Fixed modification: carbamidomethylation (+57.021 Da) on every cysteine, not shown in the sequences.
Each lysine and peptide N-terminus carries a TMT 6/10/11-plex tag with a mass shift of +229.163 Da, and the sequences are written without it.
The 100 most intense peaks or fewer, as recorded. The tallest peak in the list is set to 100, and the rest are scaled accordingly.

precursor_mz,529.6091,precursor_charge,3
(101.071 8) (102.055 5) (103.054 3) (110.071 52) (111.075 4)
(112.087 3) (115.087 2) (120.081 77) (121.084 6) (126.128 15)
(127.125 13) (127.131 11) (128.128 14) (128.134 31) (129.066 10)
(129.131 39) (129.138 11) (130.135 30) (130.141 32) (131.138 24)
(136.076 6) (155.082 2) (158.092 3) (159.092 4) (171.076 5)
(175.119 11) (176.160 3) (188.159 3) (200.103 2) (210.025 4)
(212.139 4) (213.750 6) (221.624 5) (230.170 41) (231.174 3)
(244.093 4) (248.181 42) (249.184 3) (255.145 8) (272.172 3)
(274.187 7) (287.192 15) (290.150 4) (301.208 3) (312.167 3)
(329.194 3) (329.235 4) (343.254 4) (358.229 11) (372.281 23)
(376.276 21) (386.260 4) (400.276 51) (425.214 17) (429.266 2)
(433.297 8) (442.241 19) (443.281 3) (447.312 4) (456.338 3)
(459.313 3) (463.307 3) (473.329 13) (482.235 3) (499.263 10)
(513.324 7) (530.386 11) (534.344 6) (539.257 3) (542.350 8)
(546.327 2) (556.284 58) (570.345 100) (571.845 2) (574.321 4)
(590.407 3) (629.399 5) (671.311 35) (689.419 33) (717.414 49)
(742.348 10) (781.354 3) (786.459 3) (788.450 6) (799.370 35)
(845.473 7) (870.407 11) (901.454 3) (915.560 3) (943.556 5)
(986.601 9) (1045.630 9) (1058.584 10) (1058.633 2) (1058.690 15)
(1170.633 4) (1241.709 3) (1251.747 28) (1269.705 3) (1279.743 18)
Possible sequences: {"GIP[Oxidation]GFAGADGGP[Oxidation]GPR": "strong"}
Modified residues: oxidation on P3 and oxidation on P12
Elemental formula: C66[13C]4H108N19[15N]O22
Calculated mass: 1585.8052 Da
Precursor mass error: +0.2 ppm
Protein: Collagen alpha-2(IV) chain (COL4A2, P08572)
Residues: 705-719
Species: Homo sapiens
Measured neutral mass: 1585.805 Da
Stretches of unproven order: none
Fragment matches: 101.07 (internal AG-CO); 112.09 (imm(R-NH3)); 120.08 (imm(F)); 121.08 (imm(F) 13C); 126.13 (reporter); 127.13 (reporter); 127.13 (reporter); 128.13 (reporter); 128.13 (reporter); 129.07 (internal AG); 129.13 (reporter); 129.14 (reporter); 130.14 (reporter); 130.14 (reporter); 131.14 (reporter); 155.08 (internal GP); 158.09 (y1-NH3); 171.08 (internal P[Oxidation]G); 175.12 (y1); 200.10 (internal AGA); 221.62 (y4 2+); 230.17 (intact tag); 231.17 (intact tag 13C); 244.09 (internal GAD); 255.15 (y2-NH3); 272.17 (y2); 287.19 (b1); 312.17 (y3-NH3); 329.19 (y3); 372.28 (a2); 400.28 (b2); 425.21 (y4-NH3); 442.24 (y4); 482.24 (y5-NH3); 499.26 (y5); 513.32 (b3); 539.26 (y6-NH3); 542.35 (a4); 556.28 (y6); 570.35 (b4); 671.31 (y7); 689.42 (a5); 717.41 (b5); 742.35 (y8); 781.35 (y9-H2O); 788.45 (b6); 799.37 (y9); 845.47 (b7); 870.41 (y10)

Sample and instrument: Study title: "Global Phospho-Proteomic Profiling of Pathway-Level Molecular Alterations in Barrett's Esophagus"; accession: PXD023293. Taxonomy: Homo sapiens. Cleaved with trypsin. Tandem mass spectra were obtained on Q Exactive HF-X. Where isotope peaks gave a fragment's charge, it was converted to its singly charged m/z.